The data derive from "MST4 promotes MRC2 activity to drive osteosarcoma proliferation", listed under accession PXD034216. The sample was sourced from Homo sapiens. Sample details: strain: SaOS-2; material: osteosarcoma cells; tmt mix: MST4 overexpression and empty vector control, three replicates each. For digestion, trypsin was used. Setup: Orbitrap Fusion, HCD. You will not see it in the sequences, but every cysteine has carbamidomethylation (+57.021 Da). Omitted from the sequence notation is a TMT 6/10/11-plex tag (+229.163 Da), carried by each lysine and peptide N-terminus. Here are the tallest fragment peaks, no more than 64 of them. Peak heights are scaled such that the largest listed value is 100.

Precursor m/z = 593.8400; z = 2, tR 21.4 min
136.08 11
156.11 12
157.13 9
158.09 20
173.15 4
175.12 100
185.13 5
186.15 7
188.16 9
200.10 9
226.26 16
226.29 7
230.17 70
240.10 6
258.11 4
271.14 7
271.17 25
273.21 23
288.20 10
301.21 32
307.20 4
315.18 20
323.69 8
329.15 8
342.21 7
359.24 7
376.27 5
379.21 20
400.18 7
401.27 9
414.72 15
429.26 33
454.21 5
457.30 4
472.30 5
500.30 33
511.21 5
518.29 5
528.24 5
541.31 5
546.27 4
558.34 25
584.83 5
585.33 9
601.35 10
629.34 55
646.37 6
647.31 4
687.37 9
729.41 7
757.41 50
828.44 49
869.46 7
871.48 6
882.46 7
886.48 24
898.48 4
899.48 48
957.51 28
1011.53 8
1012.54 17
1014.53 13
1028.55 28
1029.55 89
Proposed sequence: AQAEQAALR, 99%
Modified residues: only the fixed ones | Mass error: -1.2 ppm | Explained intensity: 67% | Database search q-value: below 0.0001 | Protein match: Plectin (PLEC, Q15149) | Location: 2287-2295 | Protein's organism: Homo sapiens | Measured neutral mass: 1185.665 Da
Identified fragments:
- 157.13: int AL-CO
- 158.09: y1-NH3
- 175.12: y1
- 185.13: int AL
- 200.10: int QA
- 230.17: cleaved tag
- 240.10: int EQ-H2O
- 258.11: int EQ
- 271.14: int QAA
- 271.17: y2-NH3
- 273.21: a1
- 288.20: y2
- 301.21: b1
- 329.15: int QAE
- 342.21: y3-NH3
- 359.24: y3
- 400.18: int AEQA
- 401.27: a2
- 429.26: b2
- 472.30: a3
- 500.30: b3
- 541.31: y5-NH3
- 558.34: y5
- 584.83: precursor-H2O²⁺
- 585.33: precursor-NH3²⁺
- 601.35: a4
- 629.34: b4
- 687.37: y6
- 729.41: a5
- 757.41: b5
- 828.44: b6
- 871.48: a7
- 882.46: b7-NH3
- 886.48: y8
- 899.48: b7